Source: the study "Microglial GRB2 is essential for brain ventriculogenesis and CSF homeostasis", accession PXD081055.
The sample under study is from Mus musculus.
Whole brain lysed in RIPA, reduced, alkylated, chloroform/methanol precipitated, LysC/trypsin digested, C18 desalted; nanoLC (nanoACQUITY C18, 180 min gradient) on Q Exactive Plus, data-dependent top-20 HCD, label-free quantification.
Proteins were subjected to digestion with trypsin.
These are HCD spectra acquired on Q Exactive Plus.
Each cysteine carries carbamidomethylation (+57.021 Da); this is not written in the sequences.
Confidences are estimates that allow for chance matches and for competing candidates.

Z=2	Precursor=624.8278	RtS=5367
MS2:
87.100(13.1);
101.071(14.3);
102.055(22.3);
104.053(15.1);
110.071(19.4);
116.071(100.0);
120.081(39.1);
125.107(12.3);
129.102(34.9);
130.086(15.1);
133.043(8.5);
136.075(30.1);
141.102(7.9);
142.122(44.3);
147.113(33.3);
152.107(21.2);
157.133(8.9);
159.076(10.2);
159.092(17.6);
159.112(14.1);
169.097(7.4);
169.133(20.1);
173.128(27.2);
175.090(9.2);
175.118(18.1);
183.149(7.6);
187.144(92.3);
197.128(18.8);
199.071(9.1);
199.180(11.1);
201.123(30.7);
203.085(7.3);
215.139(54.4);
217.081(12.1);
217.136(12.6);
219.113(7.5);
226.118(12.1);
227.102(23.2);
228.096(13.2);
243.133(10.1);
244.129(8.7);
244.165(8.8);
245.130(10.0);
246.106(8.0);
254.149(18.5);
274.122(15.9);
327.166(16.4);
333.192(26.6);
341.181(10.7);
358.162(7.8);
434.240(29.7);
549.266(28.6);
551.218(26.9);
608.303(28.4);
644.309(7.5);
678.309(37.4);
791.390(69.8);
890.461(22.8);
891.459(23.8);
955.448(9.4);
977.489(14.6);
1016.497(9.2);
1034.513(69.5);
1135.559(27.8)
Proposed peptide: LTGSVLEDTWK [99%]
Formula: C56H89N13O19
Monoisotopic mass: 1247.6398 Da
Precursor mass error: +1.0 ppm
Intensity explained: 55%
Taxon: Mus musculus
Fragment annotation:
- 102.055: immonium E
- 129.102: y1-H2O
- 130.086: y1-NH3
- 147.113: y1
- 159.076: internal TG
- 159.092: immonium W
- 187.144: a2
- 197.128: b2-H2O
- 199.071: internal DT-H2O
- 215.139: b2
- 217.081: internal DT
- 226.118: internal GSV-H2O
- 228.096: internal TGS-H2O
- 243.133: internal LE
- 244.129: internal GSV
- 244.165: a3
- 246.106: internal TGS
- 254.149: b3-H2O
- 333.192: y2
- 341.181: b4-H2O
- 358.162: internal LED
- 434.240: y3
- 549.266: y4
- 678.309: y5
- 791.390: y6
- 890.461: y7
- 891.459: y7 iso1
- 977.489: y8
- 1016.497: y9-H2O
- 1034.513: y9
- 1135.559: y10